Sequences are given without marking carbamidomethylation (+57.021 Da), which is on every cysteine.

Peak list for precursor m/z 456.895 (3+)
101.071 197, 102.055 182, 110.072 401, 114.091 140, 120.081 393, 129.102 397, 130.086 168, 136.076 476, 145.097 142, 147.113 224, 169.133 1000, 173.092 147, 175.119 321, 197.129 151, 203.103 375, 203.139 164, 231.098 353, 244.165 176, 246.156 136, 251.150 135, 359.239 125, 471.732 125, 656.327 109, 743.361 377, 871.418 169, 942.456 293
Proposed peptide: PVTEAQSCHLAR, confident
PTMs: only the fixed ones
Chemical formula: C56H93N19O19S
Monoisotopic mass: 1367.6616 Da
Backbone bonds with an ion: 8 of 11
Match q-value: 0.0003
Neutral mass: 1367.663 Da
Residues the ladder does not order: P1-V2, T3-E4, C8-H9
Assignments: imm Q (101.071), imm E (102.055), imm H (110.072), a2 (169.133), y1 (175.119), b2 (197.129), int TE-CO (203.103), int TE (231.098), y2 (246.156), int HL (251.150), y3 (359.239), y8++ (471.732), y5 (656.327), y6 (743.361), y7 (871.418), y8 (942.456)

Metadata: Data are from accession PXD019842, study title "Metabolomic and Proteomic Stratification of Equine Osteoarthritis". Sample: Equus caballus. Conditions of this sample: material: synovial fluid; extract: ProteoMiner depleted. Cleavage enzyme: trypsin. The mass spectrometer used for acquisition was Q Exactive.